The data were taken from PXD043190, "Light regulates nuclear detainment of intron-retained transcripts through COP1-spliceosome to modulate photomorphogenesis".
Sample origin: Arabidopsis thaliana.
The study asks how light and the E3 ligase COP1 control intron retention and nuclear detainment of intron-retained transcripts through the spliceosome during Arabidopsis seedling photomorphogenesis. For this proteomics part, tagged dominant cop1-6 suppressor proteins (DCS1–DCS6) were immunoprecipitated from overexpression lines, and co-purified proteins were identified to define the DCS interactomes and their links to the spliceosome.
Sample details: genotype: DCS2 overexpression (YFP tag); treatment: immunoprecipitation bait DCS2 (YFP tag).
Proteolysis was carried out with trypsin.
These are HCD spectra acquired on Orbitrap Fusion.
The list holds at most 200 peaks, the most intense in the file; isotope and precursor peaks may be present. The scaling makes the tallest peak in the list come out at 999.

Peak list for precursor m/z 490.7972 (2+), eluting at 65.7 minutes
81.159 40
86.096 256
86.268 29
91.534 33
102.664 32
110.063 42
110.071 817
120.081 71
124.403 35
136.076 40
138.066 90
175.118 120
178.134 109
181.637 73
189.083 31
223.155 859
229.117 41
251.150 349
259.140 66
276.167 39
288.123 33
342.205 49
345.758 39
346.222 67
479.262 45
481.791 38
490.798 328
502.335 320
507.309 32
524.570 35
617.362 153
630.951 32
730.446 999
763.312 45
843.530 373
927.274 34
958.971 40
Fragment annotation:
m/z 175.118: y1
m/z 276.167: y2
m/z 502.335: y4
m/z 617.362: y5
m/z 730.446: y6
m/z 843.530: y7
m/z 251.150: b2
m/z 479.262: b4
m/z 259.140: y2-NH3
m/z 346.222: b3-H2O
m/z 223.155: a2
m/z 481.791: p-H2O++
m/z 490.798: p++
m/z 229.117: int(LD)
m/z 342.205: int(ILD)
m/z 86.096: Imm-L/I
m/z 110.071: Imm-H
Peptide candidates:
1. HILDLITR	99%
Elemental formula: C44H77N13O12; Theoretical neutral mass: 979.5815 Da; Precursor mass error: -1.6 ppm; Cleavages seen: 6 of 7; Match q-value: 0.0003